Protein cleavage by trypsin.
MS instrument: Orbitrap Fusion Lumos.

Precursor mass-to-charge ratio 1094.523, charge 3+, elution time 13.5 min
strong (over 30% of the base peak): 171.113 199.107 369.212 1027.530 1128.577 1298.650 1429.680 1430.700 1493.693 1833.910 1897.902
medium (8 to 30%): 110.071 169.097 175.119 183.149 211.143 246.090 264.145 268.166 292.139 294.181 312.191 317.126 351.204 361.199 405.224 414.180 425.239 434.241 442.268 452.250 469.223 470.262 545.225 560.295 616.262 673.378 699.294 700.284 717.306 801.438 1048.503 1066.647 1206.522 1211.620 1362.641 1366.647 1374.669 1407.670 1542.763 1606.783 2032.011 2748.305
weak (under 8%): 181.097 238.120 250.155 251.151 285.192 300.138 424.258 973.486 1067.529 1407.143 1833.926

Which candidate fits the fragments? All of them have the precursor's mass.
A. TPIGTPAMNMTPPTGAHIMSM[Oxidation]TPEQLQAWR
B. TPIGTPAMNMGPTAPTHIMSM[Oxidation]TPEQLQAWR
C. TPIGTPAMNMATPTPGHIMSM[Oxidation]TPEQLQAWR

C, namely TPIGTPAMNMATPTPGHIMSM[Oxidation]TPEQLQAWR.

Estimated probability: 98%
Labelled peaks:
* 110.071 = imm. H
* 169.097 = int PA
* 171.113 = a2
* 175.119 = y1
* 181.097 = b2-H2O
* 183.149 = int PI-CO
* 199.107 = b2
* 211.143 = int PI
* 246.090 = int MN
* 251.151 = int HI
* 268.166 = int PIG
* 292.139 = int PGH
* 294.181 = b3-H2O
* 300.138 = int PAM
* 312.191 = b3
* 317.126 = int AMN
* 351.204 = b4-H2O
* 361.199 = y2
* 369.212 = b4
* 405.224 = int PGHI
* 414.180 = int PAMN
* 442.268 = a5
* 452.250 = b5-H2O
* 469.223 = int HIMS
* 470.262 = b5
* 560.295 = y4
* 673.378 = y5
* 801.438 = y6
* 1027.530 = y8
* 1048.503 = y18++
* 1128.577 = y9
* 1211.620 = y10-CH4SO
* 1298.650 = y11-CH4SO
* 1362.641 = y11
* 1366.647 = b14-H2O
* 1429.680 = y12-CH4SO
* 1493.693 = y12
* 1542.763 = y13-CH4SO
* 1606.783 = y13
* 1833.910 = y16-CH4SO
* 1897.902 = y16
* 2032.011 = y18-CH4SO
* 2748.305 = y25-CH4SO